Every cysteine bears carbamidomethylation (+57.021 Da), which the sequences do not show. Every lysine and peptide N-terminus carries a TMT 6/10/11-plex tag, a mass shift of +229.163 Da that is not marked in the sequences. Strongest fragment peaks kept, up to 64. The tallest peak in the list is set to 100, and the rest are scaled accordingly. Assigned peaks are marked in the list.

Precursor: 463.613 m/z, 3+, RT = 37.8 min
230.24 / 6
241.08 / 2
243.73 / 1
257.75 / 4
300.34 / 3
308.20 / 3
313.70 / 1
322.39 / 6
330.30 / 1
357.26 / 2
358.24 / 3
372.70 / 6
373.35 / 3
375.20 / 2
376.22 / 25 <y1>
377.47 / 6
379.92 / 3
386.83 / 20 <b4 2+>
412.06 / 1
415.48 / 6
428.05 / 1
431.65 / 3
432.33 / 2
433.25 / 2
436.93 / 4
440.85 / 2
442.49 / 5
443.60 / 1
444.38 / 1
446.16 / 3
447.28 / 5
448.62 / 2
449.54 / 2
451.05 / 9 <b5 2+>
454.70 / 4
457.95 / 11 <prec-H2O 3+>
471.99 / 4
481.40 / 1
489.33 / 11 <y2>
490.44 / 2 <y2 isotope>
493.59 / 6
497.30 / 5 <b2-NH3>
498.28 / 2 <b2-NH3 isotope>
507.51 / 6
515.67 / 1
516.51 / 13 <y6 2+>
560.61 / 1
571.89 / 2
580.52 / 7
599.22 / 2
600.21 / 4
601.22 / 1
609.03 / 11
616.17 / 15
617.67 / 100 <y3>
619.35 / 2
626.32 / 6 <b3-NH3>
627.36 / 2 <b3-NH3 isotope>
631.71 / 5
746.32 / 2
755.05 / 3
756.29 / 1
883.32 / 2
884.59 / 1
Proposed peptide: QREEQIK (99%)
PTMs: only the fixed ones
Elemental formula: C54[13C]8H107N15[15N]2O18
Monoisotopic mass: 1387.8189 Da
Bonds covered: 4 of 6
Measured neutral mass: 1387.817 Da
Residues whose order the peaks leave open: R2-E4

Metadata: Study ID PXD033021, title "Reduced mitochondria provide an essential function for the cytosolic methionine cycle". This one is from Paratrimastix pyriformis. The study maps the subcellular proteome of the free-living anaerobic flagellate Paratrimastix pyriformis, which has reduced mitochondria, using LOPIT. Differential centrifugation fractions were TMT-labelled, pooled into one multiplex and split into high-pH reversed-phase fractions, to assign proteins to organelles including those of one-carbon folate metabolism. Sample details: material: cells; tmt channels: differential centrifugation subcellular fractions (LOPIT). The proteins had been digested by trypsin. Spectra from Orbitrap Fusion, fragmentation method CID. Fragment masses are of low resolution, good to about 0.5 m/z.